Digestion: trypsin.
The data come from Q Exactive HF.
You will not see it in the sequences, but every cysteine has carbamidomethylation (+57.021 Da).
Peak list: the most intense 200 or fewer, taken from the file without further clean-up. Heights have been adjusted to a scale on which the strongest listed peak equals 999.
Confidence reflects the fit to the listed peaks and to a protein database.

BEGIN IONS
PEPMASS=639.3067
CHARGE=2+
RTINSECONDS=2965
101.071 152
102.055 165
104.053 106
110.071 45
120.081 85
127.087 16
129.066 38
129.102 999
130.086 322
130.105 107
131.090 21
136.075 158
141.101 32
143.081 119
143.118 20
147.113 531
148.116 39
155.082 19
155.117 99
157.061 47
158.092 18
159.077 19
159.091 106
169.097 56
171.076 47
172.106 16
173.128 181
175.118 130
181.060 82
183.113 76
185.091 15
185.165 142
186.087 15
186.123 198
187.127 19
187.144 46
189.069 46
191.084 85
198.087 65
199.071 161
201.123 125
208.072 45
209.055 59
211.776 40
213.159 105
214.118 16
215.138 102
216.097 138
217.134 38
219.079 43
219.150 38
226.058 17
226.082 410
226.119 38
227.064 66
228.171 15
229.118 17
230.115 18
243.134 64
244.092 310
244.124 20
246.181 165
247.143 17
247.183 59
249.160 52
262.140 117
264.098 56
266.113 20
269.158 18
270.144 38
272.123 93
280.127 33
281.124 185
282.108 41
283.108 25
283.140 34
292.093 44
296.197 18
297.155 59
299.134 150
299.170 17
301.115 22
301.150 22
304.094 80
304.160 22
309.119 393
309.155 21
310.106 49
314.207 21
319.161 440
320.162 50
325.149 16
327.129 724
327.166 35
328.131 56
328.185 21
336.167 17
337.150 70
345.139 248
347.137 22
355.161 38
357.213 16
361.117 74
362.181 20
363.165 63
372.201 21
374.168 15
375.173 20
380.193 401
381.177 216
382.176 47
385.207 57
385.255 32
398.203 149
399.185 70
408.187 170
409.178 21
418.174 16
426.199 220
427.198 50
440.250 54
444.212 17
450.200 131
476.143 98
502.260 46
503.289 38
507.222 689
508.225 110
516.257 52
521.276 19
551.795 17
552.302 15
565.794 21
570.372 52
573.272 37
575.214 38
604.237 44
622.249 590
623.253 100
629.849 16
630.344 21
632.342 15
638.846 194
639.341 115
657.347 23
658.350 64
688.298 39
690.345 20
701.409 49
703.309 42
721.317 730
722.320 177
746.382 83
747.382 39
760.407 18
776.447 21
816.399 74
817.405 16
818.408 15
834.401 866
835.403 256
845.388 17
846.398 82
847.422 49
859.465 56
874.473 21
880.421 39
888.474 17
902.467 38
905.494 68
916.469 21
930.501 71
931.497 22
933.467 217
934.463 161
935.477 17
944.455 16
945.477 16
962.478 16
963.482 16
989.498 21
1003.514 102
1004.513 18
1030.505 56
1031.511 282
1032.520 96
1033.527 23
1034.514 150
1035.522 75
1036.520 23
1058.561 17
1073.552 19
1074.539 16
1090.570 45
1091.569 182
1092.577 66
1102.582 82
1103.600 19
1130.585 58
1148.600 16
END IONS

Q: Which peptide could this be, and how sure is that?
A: ENTVIVDGMGDK
Confidence in the match: 0.99

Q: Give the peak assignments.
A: a1 = 102.055, M immonium = 104.053, y1-H2O = 129.102, y1-NH3 = 130.086, y1-H2O isotope = 130.105, y1-NH3 isotope = 131.090, y1 = 147.113, y1 isotope = 148.116, internal TV-CO = 173.128, internal TV-H2O = 183.113, internal VI-CO = 185.165, internal GM = 189.069, internal TV = 201.123, internal VI = 213.159, a2 = 216.097, b2-H2O = 226.082, b2-NH3 = 227.064, b2 = 244.092, y2 = 262.140, internal VDG = 272.123, internal TVI-H2O = 296.197, y3-H2O = 301.150, internal DGM = 304.094, internal TVI = 314.207, y3 = 319.161, y3 isotope = 320.162, b3-H2O = 327.129, b3-H2O isotope = 328.131, internal IVD = 328.185, b3 = 345.139, internal DGMG = 361.117, internal IVDG = 385.207, b4-H2O = 426.199, b4-H2O isotope = 427.198, b4 = 444.212, y4 = 450.200, y5 = 507.222, y5 isotope = 508.225, y6-H2O = 604.237, y6 = 622.249, y6 isotope = 623.253, y7-H2O = 703.309, y7 = 721.317, y7 isotope = 722.320, y8 = 834.401, y8 isotope = 835.403, y9 = 933.467, y9 isotope = 934.463, y10 = 1034.514, y10 isotope = 1035.522, y10 2nd isotope = 1036.520
Likely also present: GKWERPFEVK (2+), giving b2 = 186.123, y2 = 246.181, b3 = 372.201, b5 = 657.347, b8 = 1030.505, y8 = 1090.570